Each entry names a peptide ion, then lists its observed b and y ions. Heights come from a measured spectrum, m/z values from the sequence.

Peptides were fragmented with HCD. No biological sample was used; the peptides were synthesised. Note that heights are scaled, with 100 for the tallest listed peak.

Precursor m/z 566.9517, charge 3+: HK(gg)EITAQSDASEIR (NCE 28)
    175.119,4 (y1)
    288.203,12 (y2)
    345.674,1 (y6^2)
    362.193,13 (b5^2)
    380.204,6 (b2)
    397.711,23 (b6^2)
    417.246,7 (y3)
    453.220,14 (y8^2)
    461.741,18 (b7^2)
    488.738,2 (y9^2)
    504.278,32 (y4)
    505.257,11 (b8^2)
    509.247,4 (b3)
    562.770,7 (b9^2)
    575.315,42 (y5)
    598.289,3 (b10^2)
    622.331,19 (b4)
    690.342,45 (y6)
    723.378,22 (b5)
    777.374,100 (y7)
    794.416,31 (b6)
    905.432,23 (y8)
    922.474,8 (b7)
    976.469,7 (y9)
    1077.517,1 (y10)

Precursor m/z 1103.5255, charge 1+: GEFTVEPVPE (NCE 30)
    187.071,4 (b2)
    245.113,100 (y2)
    334.140,7 (b3)
    344.182,3 (y3)
    435.187,9 (b4)
    441.234,10 (y4)
    534.256,6 (b5)
    570.277,5 (y5)
    663.298,4 (b6)
    760.351,3 (b7)
    859.420,4 (b8)

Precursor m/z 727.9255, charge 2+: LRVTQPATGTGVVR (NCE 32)
    175.119,75 (y1)
    270.192,23 (b2)
    274.187,5 (y2)
    369.261,7 (b3)
    470.309,8 (b4)
    541.801,4 (b11^2)
    588.346,15 (y6)
    591.336,6 (b12^2)
    598.367,30 (b5)
    640.870,4 (b13^2)
    671.383,10 (y13^2)
    689.394,8 (y7)
    760.431,6 (y8)
    766.457,9 (b7)
    857.484,100 (y9)
    867.505,9 (b8)
    985.543,13 (y10)
    1025.574,6 (b10)
    1082.595,19 (b11)
    1086.590,29 (y11)
    1181.664,19 (b12)
    1185.659,45 (y12)
    1280.732,29 (b13)

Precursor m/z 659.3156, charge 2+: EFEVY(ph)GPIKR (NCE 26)
    175.119,26 (y1)
    277.118,24 (b2)
    303.214,14 (y2)
    406.161,37 (b3)
    407.205,9 (y6^2)
    416.298,2 (y3)
    456.739,41 (y7^2)
    505.229,8 (b4)
    513.351,14 (y4)
    521.260,43 (y8^2)
    570.372,63 (y5)
    594.794,37 (y9^2)
    748.259,6 (b5)
    805.280,8 (b6)
    813.402,100 (y6)
    912.470,51 (y7)
    1143.512,3 (b9)

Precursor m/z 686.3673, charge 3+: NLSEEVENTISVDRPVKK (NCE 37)
    147.113,16 (y1)
    228.134,53 (b2)
    275.208,17 (y2)
    315.166,7 (b3)
    444.209,7 (b4)
    464.782,5 (y8^2)
    471.329,13 (y4)
    521.324,5 (y9^2)
    571.848,5 (y10^2)
    573.251,2 (b5)
    627.430,43 (y5)
    628.870,13 (y11^2)
    693.391,14 (y12^2)
    742.457,23 (y6)
    742.925,13 (y13^2)
    807.446,11 (y14^2)
    841.525,20 (y7)
    871.968,8 (y15^2)
    915.484,33 (y16^2)
    928.557,100 (y8)
    1041.641,43 (y9)
    1142.689,25 (y10)
    1256.732,30 (y11)
    1385.775,21 (y12)
    1484.843,3 (y13)

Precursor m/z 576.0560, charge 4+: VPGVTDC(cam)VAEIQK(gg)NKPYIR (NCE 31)
    175.119,13 (y1)
    197.128,4 (b2)
    254.150,8 (b3)
    274.663,2 (y4^2)
    288.203,3 (y2)
    353.218,4 (b4)
    451.266,4 (y3)
    454.266,3 (b5)
    468.265,1 (y10^3)
    516.801,11 (y7^2)
    548.319,51 (y4)
    569.293,14 (b6)
    578.310,2 (y13^3)
    580.830,19 (y8^2)
    637.372,49 (y9^2)
    676.414,10 (y5)
    701.894,45 (y10^2)
    729.324,37 (b7)
    734.716,3 (y18^3)
    737.412,100 (y11^2)
    786.946,10 (y12^2)
    790.457,18 (y6)
    828.392,10 (b8)
    866.962,3 (y13^2)
    899.429,4 (b9)
    924.475,4 (y14^2)
    974.999,5 (y15^2)
    1024.533,1 (y16^2)
    1028.472,3 (b10)
    1032.595,11 (y7)
    1160.653,7 (y8)

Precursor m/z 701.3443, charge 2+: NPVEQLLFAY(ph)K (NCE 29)
    147.113,15 (y1)
    212.103,30 (b2)
    311.171,63 (b3)
    390.142,36 (y2)
    440.214,22 (b4)
    461.180,61 (y3)
    568.273,14 (b5)
    595.797,4 (y9^2)
    608.248,88 (y4)
    644.323,85 (y10^2)
    681.357,23 (b6)
    721.332,76 (y5)
    794.441,11 (b7)
    834.416,65 (y6)
    962.475,18 (y7)
    1091.517,100 (y8)
    1190.586,37 (y9)

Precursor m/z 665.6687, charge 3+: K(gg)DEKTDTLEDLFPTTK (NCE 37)
    147.113,11 (y1)
    223.634,1 (y4^2)
    248.160,30 (y2)
    349.208,12 (y3)
    416.196,3 (b6^2)
    446.261,100 (y4)
    466.720,3 (b7^2)
    487.215,7 (b3)
    523.262,2 (b8^2)
    587.783,2 (b9^2)
    593.329,26 (y5)
    615.310,7 (b4)
    645.296,5 (b10^2)
    706.413,10 (y6)
    716.357,6 (b5)
    775.373,3 (b12^2)
    821.440,19 (y7)
    831.384,10 (b6)
    874.423,1 (b14^2)
    932.432,21 (b7)
    950.483,18 (y8)
    1045.516,5 (b8)
    1063.567,3 (y9)
    1289.586,4 (b10)

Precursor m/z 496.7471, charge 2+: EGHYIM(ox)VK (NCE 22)
    147.113,10 (y1)
    246.181,4 (y2)
    324.130,21 (b3)
    374.160,1 (b6^2)
    393.217,8 (y3)
    403.715,100 (y6^2)
    432.226,25 (y7^2)
    487.194,7 (b4)
    506.301,19 (y4)
    600.278,3 (b5)
    669.364,37 (y5)
    747.313,5 (b6)
    806.423,2 (y6)
    846.381,8 (b7)

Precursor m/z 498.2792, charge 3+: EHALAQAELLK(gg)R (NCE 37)
    175.119,51 (y1)
    226.119,4 (b4^2)
    267.109,41 (b2)
    325.666,6 (b6^2)
    338.146,64 (b3)
    417.257,44 (y2)
    451.230,38 (b4)
    522.267,55 (b5)
    530.341,100 (y3)
    643.425,91 (y4)
    650.326,33 (b6)
    721.363,20 (b7)
    772.468,42 (y5)
    843.505,37 (y6)
    850.405,8 (b8)